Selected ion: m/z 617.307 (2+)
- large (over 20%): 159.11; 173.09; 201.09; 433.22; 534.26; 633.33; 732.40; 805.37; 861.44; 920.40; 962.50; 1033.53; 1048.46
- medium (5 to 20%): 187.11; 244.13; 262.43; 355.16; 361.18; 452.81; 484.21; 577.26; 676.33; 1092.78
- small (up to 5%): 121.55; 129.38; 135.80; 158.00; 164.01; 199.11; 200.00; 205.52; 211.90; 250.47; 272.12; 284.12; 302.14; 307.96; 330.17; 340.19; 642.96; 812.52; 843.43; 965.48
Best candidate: AEATEVVTGSNR - 99%
Mods: none | Formula: C49H84N16O21 | Calculated mass: 1232.5997 Da | Bond coverage: 7 of 11 | Stretches of unproven order: A1-E2, G9-R12
Identified fragments: 433.22 = y4+ | 534.26 = y5+ +T | 633.33 = y6+ +V | 732.40 = y7+ +V | 861.44 = y8+ +E | 962.50 = y9+ +T | 1033.53 = y10+ +A | 201.09 = b2+ +AE | 272.12 = b3+ +A | 843.43 = y8-H2O+ | 355.16 = b4-H2O+ | 484.21 = b5-H2O+ | 173.09 = a2+ | 244.13 = a3+ | 284.12 = int(EAT-H2O) | 302.14 = int(EAT) | 330.17 = int(TEV)

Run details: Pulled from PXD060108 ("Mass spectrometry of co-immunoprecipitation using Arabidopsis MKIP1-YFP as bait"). Organism of origin: Arabidopsis thaliana. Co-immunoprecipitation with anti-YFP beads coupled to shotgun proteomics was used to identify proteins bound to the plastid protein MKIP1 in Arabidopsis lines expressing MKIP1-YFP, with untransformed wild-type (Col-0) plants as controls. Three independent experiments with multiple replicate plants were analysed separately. Sample details: strain: Col-0; extract: anti-YFP co-immunoprecipitate. Proteins were proteolysed with trypsin. The mass spectrometer was Q Exactive. Note that fragments of known charge are reported as if singly charged.